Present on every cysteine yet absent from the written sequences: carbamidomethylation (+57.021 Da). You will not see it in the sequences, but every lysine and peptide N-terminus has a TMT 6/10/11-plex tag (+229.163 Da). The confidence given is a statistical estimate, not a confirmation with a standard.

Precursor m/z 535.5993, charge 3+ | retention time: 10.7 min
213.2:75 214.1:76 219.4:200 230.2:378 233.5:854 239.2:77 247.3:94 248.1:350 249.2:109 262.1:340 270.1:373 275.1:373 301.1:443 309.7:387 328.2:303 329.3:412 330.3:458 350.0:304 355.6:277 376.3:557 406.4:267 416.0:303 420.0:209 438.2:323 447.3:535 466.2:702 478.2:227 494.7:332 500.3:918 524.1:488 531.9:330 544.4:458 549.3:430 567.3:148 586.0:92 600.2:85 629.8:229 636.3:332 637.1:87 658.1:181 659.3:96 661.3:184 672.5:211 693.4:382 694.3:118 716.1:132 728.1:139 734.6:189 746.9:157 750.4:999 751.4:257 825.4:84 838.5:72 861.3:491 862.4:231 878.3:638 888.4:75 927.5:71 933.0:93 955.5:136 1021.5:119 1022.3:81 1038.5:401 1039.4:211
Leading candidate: VHTCQGGSCITR
ID confidence: 99%
Chemical formula: C61[13C]4H110N21[15N]O21S2 | Error: -0.1 ppm | Share of listed intensity explained: 29% | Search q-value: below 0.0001 | Precursor neutral mass: 1603.776 Da
Fragment ions:
| m/z | ion |
|---|---|
| 329.3 | b_1 |
| 466.2 | b_2 |
| 549.3 | y_4 |
| 567.3 | b_3 |
| 629.8 | y_11-H2O 2+ |
| 636.3 | y_5 |
| 693.4 | y_6 |
| 694.3 | y_6 iso1 |
| 716.1 | b_11 2+ |
| 750.4 | y_7 |
| 751.4 | y_7 iso1 |
| 838.5 | b_5-NH3 |
| 878.3 | y_8 |
| 1038.5 | y_9 |
| 1039.4 | y_9 iso1 |

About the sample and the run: The sample was prepared from Mus musculus. Digestion of the proteins employed trypsin. The mass spectrometer was Orbitrap Eclipse. Fragments were measured at unit resolution, so match them within 0.5 m/z.